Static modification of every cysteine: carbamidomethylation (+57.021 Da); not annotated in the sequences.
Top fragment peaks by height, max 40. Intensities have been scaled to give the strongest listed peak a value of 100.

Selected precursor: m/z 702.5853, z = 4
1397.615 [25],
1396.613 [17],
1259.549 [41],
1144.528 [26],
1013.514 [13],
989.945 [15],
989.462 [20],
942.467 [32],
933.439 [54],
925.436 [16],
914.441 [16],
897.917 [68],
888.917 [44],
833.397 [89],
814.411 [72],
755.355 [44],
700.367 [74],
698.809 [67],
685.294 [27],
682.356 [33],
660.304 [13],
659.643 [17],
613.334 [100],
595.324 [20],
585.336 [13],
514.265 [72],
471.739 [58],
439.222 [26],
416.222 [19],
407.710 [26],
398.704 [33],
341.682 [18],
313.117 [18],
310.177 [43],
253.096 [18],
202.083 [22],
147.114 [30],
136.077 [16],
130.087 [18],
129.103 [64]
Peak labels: 147.11 y(1) +K | 310.18 y(2) +Y | 439.22 y(3) +E | 685.29 y(5) +MD | 914.44 y(7) +TK | 1144.53 y(9) +TE | 1259.55 y(10) +D | 1396.61 y(11) +H | 698.81 y(11)^2+ | 755.36 y(12)^2+ +L | 833.40 y(14)^2+ +GV | 897.92 y(15)^2+ +E | 933.44 y(16)^2+ +A | 514.27 b(4) | 613.33 b(5) +V | 700.37 b(6) +S | 814.41 b(7) +N | 407.71 b(7)^2+ | 942.47 b(8) +Q | 471.74 b(8)^2+ | 1013.51 b(9) +A | 129.10 y(1)-18 | 130.09 y(1)-17 | 888.92 y(15)-18^2+ | 595.32 b(5)-18 | 682.36 b(6)-18 | 341.68 b(6)-18^2+ | 398.70 b(7)-18^2+ | 925.44 b(8)-17 | 989.46 b(18)-17^2+ | 585.34 a(5) | 202.08 internal SN | 253.10 internal HD | 136.08 imm(Y) | 1397.62 y(11) M+1
Call: ERVEVSNQAEGVLHDTETKMDEYK 0.99
Calculated monoisotopic mass: 2806.3080 Da
Error: +1.5 ppm
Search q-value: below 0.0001
Precursor neutral mass: 2806.312 Da
Residues whose order the peaks leave open: E1-E4, G11-V12, T16-E17, T18-K19, M20-D21

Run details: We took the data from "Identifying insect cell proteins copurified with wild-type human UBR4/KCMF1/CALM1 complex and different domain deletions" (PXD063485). This sample is of Trichoplusia ni origin. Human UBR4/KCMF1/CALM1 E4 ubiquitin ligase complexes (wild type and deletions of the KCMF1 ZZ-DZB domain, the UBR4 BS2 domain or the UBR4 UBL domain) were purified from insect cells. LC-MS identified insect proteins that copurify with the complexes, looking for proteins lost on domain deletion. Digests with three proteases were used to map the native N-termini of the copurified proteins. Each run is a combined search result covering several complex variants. The sample: strain: High Five cells; material: purified recombinant human UBR4/KCMF1/CALM1 complex with copurified insect proteins; extract: HisTrap affinity and size-exclusion purification. Protease for the digest: trypsin. Precursors were fragmented using HCD; instrument: Orbitrap Exploris 480.